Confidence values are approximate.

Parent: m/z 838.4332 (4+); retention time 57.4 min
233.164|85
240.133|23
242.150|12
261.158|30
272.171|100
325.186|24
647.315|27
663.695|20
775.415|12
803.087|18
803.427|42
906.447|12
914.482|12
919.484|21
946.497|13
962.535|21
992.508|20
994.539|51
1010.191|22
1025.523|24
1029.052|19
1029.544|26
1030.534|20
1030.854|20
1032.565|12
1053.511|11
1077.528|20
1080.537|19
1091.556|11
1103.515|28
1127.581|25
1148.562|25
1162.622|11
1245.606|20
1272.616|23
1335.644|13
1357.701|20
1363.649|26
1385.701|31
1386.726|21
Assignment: IFDTTLRDGEQSPGATLTSAEKLEIAQM[Oxidation]LAK (possible, 60%)
Neutral mass: 3349.704 Da
Explained peaks:
  233.16 a2
  994.54 y19++
  261.16 b2
  1363.65 b12
  1029.54 y20-NH3++
  1148.56 b10
  1272.62 b24-NH3++
  962.54 y19-CH4SO++
  919.48 y8
  992.51 y28+++
  1030.85 y29+++
  1029.05 y20-H2O++
  1335.64 a12
  1032.57 y9

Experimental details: Sample source (organism): Phaeodactylum tricornutum. The sample: material: cells. Enzyme: trypsin. The spectra were recorded on Q Exactive Plus.